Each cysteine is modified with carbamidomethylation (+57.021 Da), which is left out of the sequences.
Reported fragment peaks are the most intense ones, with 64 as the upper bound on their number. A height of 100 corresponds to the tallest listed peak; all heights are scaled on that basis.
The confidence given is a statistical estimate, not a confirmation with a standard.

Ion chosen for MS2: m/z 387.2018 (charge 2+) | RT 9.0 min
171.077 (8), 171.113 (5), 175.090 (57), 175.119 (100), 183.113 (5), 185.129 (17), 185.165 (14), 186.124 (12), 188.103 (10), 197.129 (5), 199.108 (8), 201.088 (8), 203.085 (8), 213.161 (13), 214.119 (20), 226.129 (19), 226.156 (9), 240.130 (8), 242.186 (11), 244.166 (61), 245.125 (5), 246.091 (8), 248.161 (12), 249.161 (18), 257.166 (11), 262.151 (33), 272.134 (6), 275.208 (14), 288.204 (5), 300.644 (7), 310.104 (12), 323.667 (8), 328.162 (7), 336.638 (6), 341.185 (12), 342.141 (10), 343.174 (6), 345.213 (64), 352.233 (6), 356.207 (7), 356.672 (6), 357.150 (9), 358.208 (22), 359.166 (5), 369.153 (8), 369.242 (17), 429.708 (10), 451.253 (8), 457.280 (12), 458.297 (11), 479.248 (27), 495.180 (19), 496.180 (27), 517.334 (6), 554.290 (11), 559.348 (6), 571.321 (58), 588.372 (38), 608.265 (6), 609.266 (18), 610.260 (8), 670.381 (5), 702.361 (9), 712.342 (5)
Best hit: AMNVNPK, 98%
Theoretical neutral mass: 772.3902 Da; Error: -1.4 ppm; Share of listed intensity explained: 27%; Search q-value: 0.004
Ions assigned: y2+ +PK at 244.166, y3+ +N at 358.208, y4+ +V at 457.280, y5+ +N at 571.321, y6+ +M at 702.361, b2+ +AM at 203.085, y2-H2O+ at 226.156, y3-NH3+ at 341.185, y5-NH3+ at 554.290, y6-NH3++ at 343.174, a2+ at 175.090, int NVN at 328.162

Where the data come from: The material is from Mustela nigripes. Semen from wild and captive black-footed ferrets kept on different diets (wild prairie dog diet, control horsemeat diet, vitamin E supplemented diet, carcass diet) was profiled by proteomics and transcriptomics to explore links between diet, captivity and fertility. For proteomics, semen from animals of the same diet group was pooled because protein amounts were small. Conditions of this sample: material: semen (pooled by diet group); method: C18 nanoLC 60 min, Orbitrap Exploris 480, data-dependent acquisition. Enzyme: trypsin.